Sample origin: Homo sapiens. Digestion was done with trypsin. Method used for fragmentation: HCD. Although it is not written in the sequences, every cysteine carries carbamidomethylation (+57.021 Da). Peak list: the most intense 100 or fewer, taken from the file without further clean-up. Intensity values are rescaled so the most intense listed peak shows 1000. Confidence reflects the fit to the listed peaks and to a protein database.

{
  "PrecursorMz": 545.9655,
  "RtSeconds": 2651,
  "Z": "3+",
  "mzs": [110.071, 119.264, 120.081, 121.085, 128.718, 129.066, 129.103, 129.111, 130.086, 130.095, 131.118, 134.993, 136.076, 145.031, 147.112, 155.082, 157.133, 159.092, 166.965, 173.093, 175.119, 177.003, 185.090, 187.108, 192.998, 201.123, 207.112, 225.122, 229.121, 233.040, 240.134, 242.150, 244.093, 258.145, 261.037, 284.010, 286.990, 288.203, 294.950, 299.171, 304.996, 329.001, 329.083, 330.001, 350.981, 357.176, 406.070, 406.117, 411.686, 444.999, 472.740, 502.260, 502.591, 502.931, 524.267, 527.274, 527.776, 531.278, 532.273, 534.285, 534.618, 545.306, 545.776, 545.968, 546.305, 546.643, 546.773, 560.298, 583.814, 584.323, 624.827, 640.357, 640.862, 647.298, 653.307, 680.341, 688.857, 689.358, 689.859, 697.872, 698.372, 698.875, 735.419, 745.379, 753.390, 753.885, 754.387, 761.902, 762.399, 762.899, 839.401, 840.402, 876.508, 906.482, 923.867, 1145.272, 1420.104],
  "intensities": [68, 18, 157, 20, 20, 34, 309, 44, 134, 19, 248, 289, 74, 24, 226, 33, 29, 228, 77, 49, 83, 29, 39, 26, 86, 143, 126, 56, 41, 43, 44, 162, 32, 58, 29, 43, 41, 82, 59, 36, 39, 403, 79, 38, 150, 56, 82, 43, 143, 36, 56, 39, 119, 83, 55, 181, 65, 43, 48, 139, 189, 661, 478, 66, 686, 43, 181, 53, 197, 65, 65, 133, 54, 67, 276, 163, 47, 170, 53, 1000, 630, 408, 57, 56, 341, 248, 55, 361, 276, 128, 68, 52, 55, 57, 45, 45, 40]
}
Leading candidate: LQDLLHRLDQQEK, probability 99%
Modifications: none; Formula: C70H118N22O23; Calculated mass: 1634.8740 Da; Error: +0.4 ppm; Source protein: Myogenic factor 6 (MYF6, P23409); Position in protein: 144-156; Species: Homo sapiens; Neutral mass: 1634.875 Da; Stretches of unproven order: H6-R7, Q10-E12
Fragment ions:
147.112 → y1
532.273 → y4
647.298 → y5
527.274 → y8(2+)
583.814 → y9(2+)
640.357 → y10(2+)
697.872 → y11(2+)
761.902 → y12(2+)
242.150 → b2
357.176 → b3
876.508 → b7
129.103 → y1-H2O
130.086 → y1-NH3
258.145 → y2-H2O
688.857 → y11-H2O(2+)
689.358 → y11-NH3(2+)
753.390 → y12-NH3(2+)
225.122 → b2-NH3
545.968 → p(3+)
110.071 → imm. H
527.776 → y8(2+)+i
640.862 → y10(2+)+i
689.859 → y11-NH3(2+)+i
698.372 → y11(2+)+i
698.875 → y11(2+)+2i
762.399 → y12(2+)+i
762.899 → y12(2+)+2i